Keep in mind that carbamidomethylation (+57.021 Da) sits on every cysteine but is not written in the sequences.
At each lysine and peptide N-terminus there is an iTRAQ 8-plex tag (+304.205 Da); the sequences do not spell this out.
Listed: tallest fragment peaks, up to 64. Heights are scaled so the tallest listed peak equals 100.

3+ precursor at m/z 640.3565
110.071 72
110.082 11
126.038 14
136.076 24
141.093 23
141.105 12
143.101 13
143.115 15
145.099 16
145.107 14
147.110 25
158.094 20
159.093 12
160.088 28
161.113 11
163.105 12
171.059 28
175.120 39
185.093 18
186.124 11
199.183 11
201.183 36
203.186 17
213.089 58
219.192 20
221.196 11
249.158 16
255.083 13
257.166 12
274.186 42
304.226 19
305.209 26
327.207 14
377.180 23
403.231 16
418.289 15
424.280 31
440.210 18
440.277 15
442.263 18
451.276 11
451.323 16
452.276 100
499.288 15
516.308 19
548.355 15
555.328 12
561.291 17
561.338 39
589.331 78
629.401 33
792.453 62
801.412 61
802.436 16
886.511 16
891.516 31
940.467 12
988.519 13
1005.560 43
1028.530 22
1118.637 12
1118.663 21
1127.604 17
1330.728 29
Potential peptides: {"FHPDINVYIIEVR": "near certain"}
PTMs: only the fixed ones; Calculated mass: 1918.0619 Da; Error: -7.4 ppm; Cleavages seen: 11 of 12; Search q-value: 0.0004; Protein match: Versican core protein (Vcan, Q62059); Residues: 1291-1303; Species: Mus musculus; Order not fixed by the main ion series: P3-D4
Annotation: y1 = 175.12; y2 = 274.19; y3 = 403.23; y4 = 516.31; y5 = 629.40; y6 = 792.45; y7 = 891.52; y8 = 1005.56; y9 = 1118.66; y11 = 1330.73; b1 = 452.28; b2 = 589.33; b4 = 801.41; b6 = 1028.53; b7 = 1127.60; y1-NH3 = 158.09; y4-NH3 = 499.29; y8-NH3 = 988.52; a1 = 424.28; a2 = 561.34; int NVY = 377.18; int PDIN = 440.21; H immonium = 110.07; Y immonium = 136.08; whole tag = 305.21

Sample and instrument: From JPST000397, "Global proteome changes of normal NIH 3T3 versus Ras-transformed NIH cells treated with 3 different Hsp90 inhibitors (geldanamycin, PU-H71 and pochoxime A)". Species of origin: Mus musculus. Recorded for this sample: material: cultured fibroblast cells; time: 24 h treatment; medium: DMEM with 10% fetal bovine serum; mixed in run: normal NIH-3T3 and Ras-transformed NIH-3T3 cells treated with vehicle (DMSO), geldanamycin, PU-H71 or pochoxime A. Proteins were subjected to digestion with trypsin. Data acquired on TripleTOF 5600.